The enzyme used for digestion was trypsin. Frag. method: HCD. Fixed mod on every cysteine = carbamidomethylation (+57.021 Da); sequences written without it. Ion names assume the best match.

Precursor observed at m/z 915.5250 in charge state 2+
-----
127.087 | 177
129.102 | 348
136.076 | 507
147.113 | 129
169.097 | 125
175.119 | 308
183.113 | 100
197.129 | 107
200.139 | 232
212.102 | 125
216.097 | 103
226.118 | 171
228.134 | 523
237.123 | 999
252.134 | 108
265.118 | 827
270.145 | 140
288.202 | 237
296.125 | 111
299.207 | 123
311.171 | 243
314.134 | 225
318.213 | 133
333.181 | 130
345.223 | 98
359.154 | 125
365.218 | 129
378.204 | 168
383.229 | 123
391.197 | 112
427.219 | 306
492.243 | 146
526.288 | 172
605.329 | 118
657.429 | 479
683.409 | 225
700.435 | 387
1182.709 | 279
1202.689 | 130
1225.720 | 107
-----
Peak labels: y1 (147.11); y2 (318.21); y6 (700.44); y11 (1225.72); b2 (265.12); b3 (378.20); b4 (492.24); b5 (605.33); y1-H2O (129.10); y6-NH3 (683.41); a2 (237.12); int. PA (169.10); int. VP (197.13); int. LN-CO (200.14); int. LN (228.13); int. PAT-H2O (252.13); int. PAT (270.15); int. PSE-H2O (296.13); int. PSE (314.13); int. PATL (383.23); int. YLN (391.20); int. LPSE (427.22); int. PSEIV (526.29); imm. Y (136.08)
Hits:
1. TYLNLPSEIVPATLK[Carbamyl]K [low]
Observed mass: 1829.035 Da